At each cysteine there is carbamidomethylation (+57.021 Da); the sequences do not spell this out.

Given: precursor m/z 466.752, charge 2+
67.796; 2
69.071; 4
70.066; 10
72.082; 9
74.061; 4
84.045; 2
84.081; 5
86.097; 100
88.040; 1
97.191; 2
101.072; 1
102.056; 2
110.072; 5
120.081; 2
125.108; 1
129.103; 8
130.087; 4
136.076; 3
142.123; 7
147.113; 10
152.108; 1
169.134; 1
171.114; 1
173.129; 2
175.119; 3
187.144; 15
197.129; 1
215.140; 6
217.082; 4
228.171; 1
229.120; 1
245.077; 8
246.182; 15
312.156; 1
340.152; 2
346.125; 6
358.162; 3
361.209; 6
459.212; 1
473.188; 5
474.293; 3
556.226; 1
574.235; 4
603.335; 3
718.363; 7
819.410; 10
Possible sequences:
* ITDEIDVK, probability 99%
Monoisotopic mass: 931.4862 Da | Explained intensity: 83% | Precursor neutral mass: 931.489 Da | Stretches of unproven order: none
Marked peaks: 86.097 is imm(L/I); 187.144 is a2; 246.182 is y2; 819.410 is y7; 147.113 is y1; 72.082 is imm(V); 129.103 is y1-H2O; 245.077 is DE internal; 718.363 is y6; 346.125 is TDE internal; 361.209 is y3; 215.140 is b2; 84.081 is imm(K-NH3); 473.188 is DEID internal; 217.082 is TD internal; 74.061 is imm(T); 130.087 is y1-NH3; 358.162 is DEI internal; 474.293 is y4; 603.335 is y5; 84.045 is imm(E-H2O); 102.056 is imm(E); 340.152 is DEI-H2O internal; 228.171 is y2-H2O; 459.212 is b4; 229.120 is ID internal; 197.129 is b2-H2O; 88.040 is imm(D); 312.156 is b3-H2O

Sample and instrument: Cleavage enzyme: trypsin. The data come from Q Exactive HF.